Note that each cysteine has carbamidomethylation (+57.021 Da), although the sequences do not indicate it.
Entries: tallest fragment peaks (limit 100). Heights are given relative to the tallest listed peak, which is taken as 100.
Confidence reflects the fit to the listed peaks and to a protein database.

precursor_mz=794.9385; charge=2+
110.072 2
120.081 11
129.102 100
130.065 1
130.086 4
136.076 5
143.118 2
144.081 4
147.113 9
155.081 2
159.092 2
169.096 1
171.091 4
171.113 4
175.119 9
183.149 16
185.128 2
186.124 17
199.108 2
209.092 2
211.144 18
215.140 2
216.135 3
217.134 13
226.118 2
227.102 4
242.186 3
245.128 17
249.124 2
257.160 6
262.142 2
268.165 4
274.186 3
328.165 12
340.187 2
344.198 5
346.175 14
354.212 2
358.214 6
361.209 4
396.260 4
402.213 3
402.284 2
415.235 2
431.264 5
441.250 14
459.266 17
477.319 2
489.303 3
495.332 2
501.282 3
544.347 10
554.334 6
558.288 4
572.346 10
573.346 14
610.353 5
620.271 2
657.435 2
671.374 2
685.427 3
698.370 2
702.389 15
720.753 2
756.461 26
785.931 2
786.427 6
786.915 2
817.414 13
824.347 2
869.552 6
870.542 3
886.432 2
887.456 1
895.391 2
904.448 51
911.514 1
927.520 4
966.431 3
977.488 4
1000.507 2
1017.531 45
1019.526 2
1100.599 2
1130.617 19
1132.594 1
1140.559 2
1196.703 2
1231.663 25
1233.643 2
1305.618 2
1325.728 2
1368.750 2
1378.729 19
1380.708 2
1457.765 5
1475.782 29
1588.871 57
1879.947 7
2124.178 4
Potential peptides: {"LPFTLLSDEGNKVR": "99%"}
Calculated monoisotopic mass: 1587.8621 Da
Matched intensity: 62%
Cleavages seen: 12 of 13
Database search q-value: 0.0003
Taxon: Brachypodium distachyon
Observed mass: 1587.862 Da
Order taken from the database: G10-N11
Fragment assignments:
120.081: Imm-F
175.119: y1
183.149: a2
211.144: b2
215.140: TL internal
217.134: PF-CO internal
245.128: PF internal
249.124: FT internal
257.160: y2-NH3
274.186: y2
328.165: PFT-H2O internal
346.175: PFT internal
358.214: b3
402.284: y3
431.264: a4
441.250: b4-H2O
459.266: b4
544.347: a5
554.334: b5-H2O
572.346: b5
573.346: y5
657.435: a6
685.427: b6
702.389: y6
785.931: precursor-H2O^2+
786.427: precursor-NH3^2+
817.414: y7
886.432: y8-H2O
904.448: y8
1000.507: y9-NH3
1017.531: y9
1130.617: y10
1231.663: y11
1378.729: y12
1457.765: y13-H2O
1475.782: y13
1588.871: precursor

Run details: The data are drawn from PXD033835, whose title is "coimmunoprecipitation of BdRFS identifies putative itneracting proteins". Biological source: Brachypodium distachyon. Sample details: material: leaf; health: healthy; extract: co-immunoprecipitation eluate, in-gel trypsin digest. For digestion, trypsin was used. The data come from Q Exactive HF. Where isotope peaks gave a fragment's charge, it was converted to its singly charged m/z.